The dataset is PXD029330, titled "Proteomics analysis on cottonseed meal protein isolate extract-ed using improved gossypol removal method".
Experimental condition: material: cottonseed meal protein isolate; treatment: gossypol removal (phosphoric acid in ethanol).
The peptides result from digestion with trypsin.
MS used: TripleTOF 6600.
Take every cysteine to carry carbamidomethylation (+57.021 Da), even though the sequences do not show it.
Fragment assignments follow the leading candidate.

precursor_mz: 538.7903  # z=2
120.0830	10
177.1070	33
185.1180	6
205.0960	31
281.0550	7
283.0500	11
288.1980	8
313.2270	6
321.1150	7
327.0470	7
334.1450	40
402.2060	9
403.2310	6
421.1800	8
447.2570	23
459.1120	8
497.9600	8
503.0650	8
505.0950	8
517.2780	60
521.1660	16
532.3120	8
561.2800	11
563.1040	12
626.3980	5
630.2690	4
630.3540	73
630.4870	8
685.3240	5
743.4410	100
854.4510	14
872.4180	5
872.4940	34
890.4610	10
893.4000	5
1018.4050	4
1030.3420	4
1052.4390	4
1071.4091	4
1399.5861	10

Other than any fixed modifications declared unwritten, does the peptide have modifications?
No, there is none to report.

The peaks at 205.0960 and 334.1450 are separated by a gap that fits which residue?
The two peaks differ by 129.0490; this matches glutamate (E), residue mass 129.0426.

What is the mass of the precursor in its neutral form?
1075.566 Da [(m/z − 1.00728) × 2].

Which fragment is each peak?
120.0830 [F immonium], 205.0960 [b2+], 288.1980 [y2+], 334.1450 [b3+], 403.2310 [y3+], 517.2780 [y4+], 630.3540 [y5+], 743.4410 [y6+], 872.4940 [y7+]

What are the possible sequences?
GFEIINDLR 99%

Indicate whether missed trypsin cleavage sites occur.
None.